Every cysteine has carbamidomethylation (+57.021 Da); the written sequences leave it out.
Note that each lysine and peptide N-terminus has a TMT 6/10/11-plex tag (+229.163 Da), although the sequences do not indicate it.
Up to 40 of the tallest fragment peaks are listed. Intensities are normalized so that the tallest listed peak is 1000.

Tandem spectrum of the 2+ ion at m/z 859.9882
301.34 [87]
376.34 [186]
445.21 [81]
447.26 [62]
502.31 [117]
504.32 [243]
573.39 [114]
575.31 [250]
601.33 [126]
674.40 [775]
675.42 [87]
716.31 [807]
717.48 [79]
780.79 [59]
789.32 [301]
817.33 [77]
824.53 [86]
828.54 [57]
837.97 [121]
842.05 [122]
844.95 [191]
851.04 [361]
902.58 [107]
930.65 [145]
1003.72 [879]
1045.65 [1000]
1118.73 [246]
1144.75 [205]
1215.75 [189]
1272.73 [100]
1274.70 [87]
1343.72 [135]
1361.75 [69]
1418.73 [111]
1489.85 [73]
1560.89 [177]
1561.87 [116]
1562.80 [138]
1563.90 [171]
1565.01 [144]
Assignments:
m/z 301.34: b1
m/z 376.34: y1
m/z 445.21: b3
m/z 447.26: y2
m/z 502.31: b4
m/z 504.32: y3
m/z 573.39: a5
m/z 575.31: y4
m/z 601.33: b5
m/z 674.40: y5
m/z 675.42: y5 isotope
m/z 716.31: b6
m/z 717.48: b6 isotope
m/z 789.32: y6
m/z 817.33: b7
m/z 851.04: parent-H2O 2+
m/z 902.58: y7
m/z 930.65: b8
m/z 1003.72: y8
m/z 1045.65: b9
m/z 1118.73: y9
m/z 1144.75: b10
m/z 1215.75: b11
m/z 1272.73: b12
m/z 1274.70: y11
m/z 1343.72: b13
m/z 1361.75: y12
m/z 1418.73: y13
Call: AGSGVDTIDVAGAK, 99%
PTMs: only the fixed ones
Chemical formula: C68[13C]8H129N17[15N]2O25
Matched intensity: 83%
Cleavages seen: 13 of 13
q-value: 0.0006
Measured neutral mass: 1717.962 Da
Order not shown by the fragments: none

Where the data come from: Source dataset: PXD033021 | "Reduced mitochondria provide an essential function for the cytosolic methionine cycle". Sample: Paratrimastix pyriformis. Sample conditions: material: cells; tmt channels: differential centrifugation subcellular fractions (LOPIT). Enzyme used for proteolysis: trypsin. Instrument and fragmentation method: Orbitrap Fusion, CID. Fragment tolerance: 0.5 m/z.